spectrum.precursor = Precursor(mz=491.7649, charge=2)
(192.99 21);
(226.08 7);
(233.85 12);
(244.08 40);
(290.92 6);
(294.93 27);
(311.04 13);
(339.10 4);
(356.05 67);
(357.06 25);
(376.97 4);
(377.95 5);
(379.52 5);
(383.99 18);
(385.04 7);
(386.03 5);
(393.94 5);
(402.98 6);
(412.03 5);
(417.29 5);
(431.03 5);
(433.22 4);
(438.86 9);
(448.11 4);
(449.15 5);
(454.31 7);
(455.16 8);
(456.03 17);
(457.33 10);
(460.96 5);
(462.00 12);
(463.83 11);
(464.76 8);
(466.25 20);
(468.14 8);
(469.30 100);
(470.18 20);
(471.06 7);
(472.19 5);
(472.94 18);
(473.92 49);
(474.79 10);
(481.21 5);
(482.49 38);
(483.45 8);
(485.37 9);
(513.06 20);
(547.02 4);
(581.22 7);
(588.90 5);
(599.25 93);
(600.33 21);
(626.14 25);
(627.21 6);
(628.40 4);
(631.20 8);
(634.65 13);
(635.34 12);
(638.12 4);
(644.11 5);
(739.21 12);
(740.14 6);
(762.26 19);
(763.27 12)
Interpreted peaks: 192.99 a1, 226.08 y2-H2O, 244.08 y2, 339.10 y3-H2O, 356.05 a2, 383.99 b2, 470.18 y4, 471.06 y4 iso1, 482.49 p-H2O++, 513.06 b3, 581.22 y5-H2O, 599.25 y5, 600.33 y5 iso1, 626.14 b4, 627.21 b4 iso1, 739.21 b5, 740.14 b5 iso1, 762.26 y6
Match: (cam)-YYEILPK (85%)
Chemical formula: C48H71N9O13
Calculated mass: 981.5171 Da
Explained intensity: 44%
Backbone bonds with an ion: 5 of 6
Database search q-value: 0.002
Residues whose order the peaks leave open: P6-K7

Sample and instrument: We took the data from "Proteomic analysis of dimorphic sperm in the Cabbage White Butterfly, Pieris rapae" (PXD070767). Sampled organism(s): Pieris rapae rapae. Sperm from ejaculatory duct separated by panning in PBS with protease inhibitor, pelleted; tryptic peptides on 50 cm PepMap C18, 240 min gradient, Orbitrap Fusion Lumos DDA positive mode, CID MS2; label-free quantification in Proteome Discoverer 2.4. Sample conditions: health: wild-caught adult male. Peptides were generated by digestion with trypsin. Setup: Orbitrap Fusion Lumos, CID. The fragment scans are low resolution (about ±0.5 m/z).